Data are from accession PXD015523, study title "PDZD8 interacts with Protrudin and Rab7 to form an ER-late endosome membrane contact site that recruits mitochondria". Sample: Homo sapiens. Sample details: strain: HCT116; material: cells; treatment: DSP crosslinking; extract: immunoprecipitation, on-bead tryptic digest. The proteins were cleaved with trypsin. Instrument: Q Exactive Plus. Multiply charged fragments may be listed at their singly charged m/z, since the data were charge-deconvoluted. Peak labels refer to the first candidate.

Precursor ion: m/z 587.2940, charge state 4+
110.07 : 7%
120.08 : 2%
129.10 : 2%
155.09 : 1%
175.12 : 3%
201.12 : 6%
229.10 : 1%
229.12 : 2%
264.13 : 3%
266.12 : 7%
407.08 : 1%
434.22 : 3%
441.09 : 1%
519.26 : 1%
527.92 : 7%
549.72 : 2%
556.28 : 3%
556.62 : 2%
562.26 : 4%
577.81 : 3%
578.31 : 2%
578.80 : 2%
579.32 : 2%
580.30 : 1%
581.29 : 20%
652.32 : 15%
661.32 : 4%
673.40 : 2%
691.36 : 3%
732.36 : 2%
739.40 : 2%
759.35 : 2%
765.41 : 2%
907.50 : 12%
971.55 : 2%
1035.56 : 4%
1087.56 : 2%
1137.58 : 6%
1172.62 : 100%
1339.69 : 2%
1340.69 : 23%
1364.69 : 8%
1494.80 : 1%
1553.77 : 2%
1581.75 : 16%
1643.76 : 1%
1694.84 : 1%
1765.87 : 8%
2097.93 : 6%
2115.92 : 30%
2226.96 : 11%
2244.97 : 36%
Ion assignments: 175.12 -> y1+ +R; 434.22 -> y3+ +QM; 581.29 -> y4+ +F; 765.41 -> y6+ +AL; 229.12 -> b2+ +ID; 1694.84 -> y14-NH3+; 201.12 -> a2+; 120.08 -> imm F
Likeliest peptide: IDEFEAMWGPKLYALFQMR as its M+1 isotope (very low) or FVYELLSWVEEMQM(ox)KLER (very low) or FVYELLSWVEEM(ox)QMKLER (very low)
Observed mass: 2345.147 Da (M+1 peak)